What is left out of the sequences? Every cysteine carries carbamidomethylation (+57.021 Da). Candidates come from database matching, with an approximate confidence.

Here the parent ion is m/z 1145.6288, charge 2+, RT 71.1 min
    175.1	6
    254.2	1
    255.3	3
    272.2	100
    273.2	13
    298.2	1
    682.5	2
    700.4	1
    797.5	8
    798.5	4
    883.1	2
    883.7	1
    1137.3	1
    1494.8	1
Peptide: LLAIDRDPQAIAVAQTINDPR (prob. 90%)
Chemical formula: C99H168N30O32; Monoisotopic mass: 2289.2441 Da; Precursor mass error: -0.5 ppm; Backbone bonds with an ion: 5 of 20; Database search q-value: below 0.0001; Measured neutral mass: 2289.243 Da
What each peak is: 175.1 y1, 254.2 y2-H2O, 255.3 y2-NH3, 272.2 y2, 298.2 b3, 682.5 b6, 797.5 b7, 798.5 b7 iso1

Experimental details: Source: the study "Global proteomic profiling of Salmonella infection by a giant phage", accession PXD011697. The sample was prepared from Salmonella phage SPN3US. The sample: material: cells; medium: M9CA medium with glucose. The peptides come from proteins digested with trypsin. Acquired on Orbitrap Fusion Lumos. Fragment tolerance: 0.5 m/z.